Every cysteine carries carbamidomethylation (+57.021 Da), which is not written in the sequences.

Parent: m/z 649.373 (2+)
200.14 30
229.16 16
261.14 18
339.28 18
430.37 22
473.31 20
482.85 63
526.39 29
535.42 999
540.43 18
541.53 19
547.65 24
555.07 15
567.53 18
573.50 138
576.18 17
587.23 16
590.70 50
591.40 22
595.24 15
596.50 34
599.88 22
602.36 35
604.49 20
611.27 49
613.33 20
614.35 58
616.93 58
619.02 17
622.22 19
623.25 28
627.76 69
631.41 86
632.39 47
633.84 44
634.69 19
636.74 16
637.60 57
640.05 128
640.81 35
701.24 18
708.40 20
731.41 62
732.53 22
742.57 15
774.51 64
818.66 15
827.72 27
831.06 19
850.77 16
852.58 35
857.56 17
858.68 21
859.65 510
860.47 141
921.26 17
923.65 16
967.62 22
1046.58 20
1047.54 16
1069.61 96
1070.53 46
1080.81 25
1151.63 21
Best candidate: VEPLKEEAAIAK, 99%
Mods: none
Formula: C58H100N14O19
Matched intensity: 59%
Backbone bonds with an ion: 8 of 11
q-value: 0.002
Taxon: Staphylococcus aureus
Measured neutral mass: 1296.731 Da
Residues whose order the peaks leave open: P3-L4, I10-A11
Matched peaks: 200.14 y2-H2O, 430.37 y8++, 473.31 y5, 535.42 y10++, 599.88 y11++, 602.36 y6, 640.05 parent-H2O++, 731.41 y7, 732.53 y7 13C, 859.65 y8, 860.47 y8 13C, 967.62 b9, 1069.61 y10, 1070.53 y10 13C, 1151.63 b11

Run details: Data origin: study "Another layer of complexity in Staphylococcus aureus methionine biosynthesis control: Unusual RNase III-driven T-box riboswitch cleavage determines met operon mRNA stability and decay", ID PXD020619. Organism(s): Staphylococcus aureus subsp. aureus str. Newman. Conditions of this sample: strain: Newman; material: cells; medium: chemically defined medium without methionine; treatment: methionine addition after methionine deprivation; dose: 10 mM methionine; time: 60 min after methionine addition; method: Orbitrap Elite, label-free. The enzyme used for digestion was trypsin. Fragmentation mode: CID. The fragment scans are low resolution (about ±0.5 m/z).